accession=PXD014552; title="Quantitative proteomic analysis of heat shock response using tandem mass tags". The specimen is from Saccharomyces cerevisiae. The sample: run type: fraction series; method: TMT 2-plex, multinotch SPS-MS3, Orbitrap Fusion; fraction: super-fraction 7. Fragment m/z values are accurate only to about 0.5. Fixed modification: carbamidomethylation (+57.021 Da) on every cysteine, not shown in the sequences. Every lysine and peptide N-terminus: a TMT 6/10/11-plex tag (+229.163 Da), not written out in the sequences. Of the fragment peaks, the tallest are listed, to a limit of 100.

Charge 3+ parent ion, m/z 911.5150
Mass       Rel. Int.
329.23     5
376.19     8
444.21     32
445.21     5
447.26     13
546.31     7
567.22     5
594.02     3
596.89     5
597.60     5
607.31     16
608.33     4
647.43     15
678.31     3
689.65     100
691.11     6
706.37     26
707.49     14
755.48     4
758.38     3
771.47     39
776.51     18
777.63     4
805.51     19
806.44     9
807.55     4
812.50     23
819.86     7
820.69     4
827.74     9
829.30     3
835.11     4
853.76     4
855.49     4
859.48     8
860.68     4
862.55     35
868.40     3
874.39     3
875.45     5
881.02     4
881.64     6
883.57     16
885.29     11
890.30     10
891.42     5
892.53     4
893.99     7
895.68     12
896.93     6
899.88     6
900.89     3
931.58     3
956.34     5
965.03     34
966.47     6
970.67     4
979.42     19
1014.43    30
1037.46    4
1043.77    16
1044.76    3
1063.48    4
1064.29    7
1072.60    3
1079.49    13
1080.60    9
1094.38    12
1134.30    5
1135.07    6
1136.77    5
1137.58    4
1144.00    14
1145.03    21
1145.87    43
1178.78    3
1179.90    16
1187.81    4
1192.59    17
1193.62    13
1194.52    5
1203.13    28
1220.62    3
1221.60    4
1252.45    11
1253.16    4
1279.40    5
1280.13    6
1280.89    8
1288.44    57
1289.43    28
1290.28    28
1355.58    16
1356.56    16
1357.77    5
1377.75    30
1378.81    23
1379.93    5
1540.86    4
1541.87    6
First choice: VDYVVCNLYPFKETVAK (0.99)
Molecular formula: C119[13C]12H205N24[15N]3O33S
Theoretical neutral mass: 2731.5227 Da
Precursor mass error: +0.2 ppm
Species: Saccharomyces cerevisiae
Measured neutral mass: 2731.523 Da
Residues whose order the peaks leave open: C6-N7, F11-K12
Explained peaks:
  329.23 b1+
  376.19 y1+
  444.21 b2+
  445.21 b2+ isotope
  447.26 y2+
  546.31 y3+
  596.89 b8++
  607.31 b3+
  608.33 b3+ isotope
  647.43 y4+
  689.65 y8++
  706.37 b4+
  707.49 b4+ isotope
  776.51 y5+
  777.63 y5+ isotope
  805.51 b5+
  806.44 b5+ isotope
  827.74 y10++
  965.03 y12++
  979.42 b12++
  1014.43 y13++
  1043.77 b13++
  1079.49 b7+
  1080.60 b7+ isotope
  1094.38 b14++
  1144.00 b15++
  1145.03 y15++
  1192.59 b8+
  1193.62 b8+ isotope
  1203.13 y16++
  1280.89 y7+
  1355.58 b9+
  1356.56 b9+ isotope
  1377.75 y8+
  1378.81 y8+ isotope
  1540.86 y9+